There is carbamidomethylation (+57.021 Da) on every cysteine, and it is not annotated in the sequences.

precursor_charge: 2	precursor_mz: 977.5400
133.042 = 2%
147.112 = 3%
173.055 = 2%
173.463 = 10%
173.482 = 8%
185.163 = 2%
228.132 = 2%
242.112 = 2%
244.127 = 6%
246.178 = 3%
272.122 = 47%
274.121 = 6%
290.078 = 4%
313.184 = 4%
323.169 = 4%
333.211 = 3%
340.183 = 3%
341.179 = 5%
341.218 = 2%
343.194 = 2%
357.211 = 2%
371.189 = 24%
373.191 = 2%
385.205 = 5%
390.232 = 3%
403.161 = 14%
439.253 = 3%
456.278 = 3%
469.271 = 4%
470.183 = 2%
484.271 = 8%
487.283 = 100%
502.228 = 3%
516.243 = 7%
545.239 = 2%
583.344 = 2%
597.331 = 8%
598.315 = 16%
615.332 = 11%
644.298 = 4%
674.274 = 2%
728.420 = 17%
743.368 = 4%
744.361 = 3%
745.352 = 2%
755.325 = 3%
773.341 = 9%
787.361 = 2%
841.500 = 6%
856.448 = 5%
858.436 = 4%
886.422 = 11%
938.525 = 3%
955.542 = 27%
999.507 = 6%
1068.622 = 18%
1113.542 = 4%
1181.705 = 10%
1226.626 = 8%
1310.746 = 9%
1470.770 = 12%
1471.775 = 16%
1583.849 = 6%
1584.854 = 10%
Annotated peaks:
487.283: y5
272.122: b3
955.542: y9
371.189: b4
1068.622: y10
728.420: y7
1471.775: y13+i
598.315: y6-NH3
403.161: int. LCE
1470.770: y13
615.332: y6
886.422: b8
1584.854: y14+i
1181.705: y11
1310.746: y12
773.341: b7
484.271: b5
597.331: y6-H2O
1226.626: b11
516.243: int. LCEL
999.507: b9
1583.849: y14
841.500: y8
274.121: int. LC
244.127: a3
341.179: int. PGSV
290.078: int. CE
469.271: y5-H2O
644.298: b6
1113.542: b10
456.278: a5
390.232: y4
147.112: y1
333.211: y3
246.178: y2
502.228: int. VLCE
938.525: y9-NH3
755.325: b7-H2O
173.055: b2
242.112: int. PGS
133.042: imm C(cam)
343.194: a4
228.132: int. IN
Plausible peptides:
#1 DGVVLCELINILQPGSVK	confident, 99%
Modified residues: only the fixed ones; Chemical formula: C86H148N22O27S; Monoisotopic mass: 1953.0605 Da; Error: +2.5 ppm; Backbone bonds with an ion: 16 of 17; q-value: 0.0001

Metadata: Sampled organism(s): Labeo rohita. Conditions of this sample: material: intestine tissue; treatment: vehicle (PBS injection); time: 48 hours post infection. The enzyme used for digestion was trypsin. Instrument = Orbitrap Fusion; fragmentation = HCD.